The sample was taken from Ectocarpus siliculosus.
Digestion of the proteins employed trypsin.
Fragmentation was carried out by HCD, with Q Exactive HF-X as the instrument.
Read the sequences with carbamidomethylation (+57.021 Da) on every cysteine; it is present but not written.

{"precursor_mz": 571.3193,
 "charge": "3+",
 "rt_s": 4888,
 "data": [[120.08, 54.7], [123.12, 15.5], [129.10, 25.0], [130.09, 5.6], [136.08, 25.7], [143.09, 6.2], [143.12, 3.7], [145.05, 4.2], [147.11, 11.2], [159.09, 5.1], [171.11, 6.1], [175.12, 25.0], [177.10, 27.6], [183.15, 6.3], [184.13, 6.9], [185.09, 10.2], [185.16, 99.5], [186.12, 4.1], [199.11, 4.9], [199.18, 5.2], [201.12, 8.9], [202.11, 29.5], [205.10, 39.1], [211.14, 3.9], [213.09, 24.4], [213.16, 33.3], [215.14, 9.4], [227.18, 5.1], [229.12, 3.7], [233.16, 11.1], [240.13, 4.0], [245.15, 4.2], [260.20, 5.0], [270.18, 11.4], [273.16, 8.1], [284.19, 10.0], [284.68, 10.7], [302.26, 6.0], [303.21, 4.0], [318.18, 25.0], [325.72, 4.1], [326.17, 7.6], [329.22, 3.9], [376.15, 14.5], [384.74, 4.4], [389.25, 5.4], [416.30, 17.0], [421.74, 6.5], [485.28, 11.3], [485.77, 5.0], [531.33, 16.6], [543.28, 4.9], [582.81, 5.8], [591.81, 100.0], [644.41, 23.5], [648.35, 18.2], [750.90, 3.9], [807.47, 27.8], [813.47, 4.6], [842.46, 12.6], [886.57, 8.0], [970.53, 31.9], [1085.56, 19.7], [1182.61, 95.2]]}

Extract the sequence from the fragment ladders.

A neutral mass of 1710.936 Da follows from the precursor at m/z 571.3193 with charge 3+.

y series (read from the C-terminus; start 19.018, water plus a proton):
y1 175.12: +156.10 = R
y2 303.21: +128.09 = K
y3 416.30: +113.09 = L/I
y4 531.33: +115.03 = D
y5 644.41: +113.08 = L/I
y6 807.47: +163.06 = Y
y7 970.53: +163.06 = Y
y8 1085.56: +115.03 = D
y9 1182.61: +97.05 = P
Difference between MH+ and the last y ion: 529.33 = an unassigned stretch

b ladder (N-terminus first), start = proton (1.007):
b2 213.16: +212.15 = possibly L/I + V (order not shown)
b3 270.18: +57.02 = G

b 270.18 plus y 1182.61 differs from the neutral mass plus two protons by 260.16 = possibly F + L/I (order not shown)

Reading, N- to C-terminus: {212.15}G{260.16}PDYYLDLKR (unresolved stretches are given as masses). L is written for L/I.

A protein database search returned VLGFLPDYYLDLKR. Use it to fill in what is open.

212.15: VL, 212.152 by calculation
260.16: FL, 260.152 by calculation
Calculated mass 1710.934 Da; observed 1710.936 Da.

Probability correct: 99%
Fragment matches:
| m/z | ion |
|---|---|
| 120.08 | imm(F) |
| 136.08 | imm(Y) |
| 143.12 | int(LG-CO) |
| 171.11 | int(LG) |
| 175.12 | y1 |
| 177.10 | int(GF-CO) |
| 183.15 | int(LP-CO) |
| 185.09 | int(PD-CO) |
| 185.16 | a2 |
| 201.12 | int(LD-CO) |
| 205.10 | int(GF) |
| 211.14 | int(LP) |
| 213.09 | int(PD) |
| 213.16 | b2 |
| 229.12 | int(LD) |
| 270.18 | b3 |
| 303.21 | y2 |
| 318.18 | int(LGF) |
| 326.17 | int(LPD) |
| 376.15 | int(PDY) |
| 416.30 | y3 |
| 485.77 | y7^2+ |
| 531.33 | y4 |
| 543.28 | y8^2+ |
| 582.81 | y9-H2O^2+ |
| 591.81 | y9^2+ |
| 644.41 | y5 |
| 648.35 | y10^2+ |
| 807.47 | y6 |
| 970.53 | y7 |
| 1085.56 | y8 |
| 1182.61 | y9 |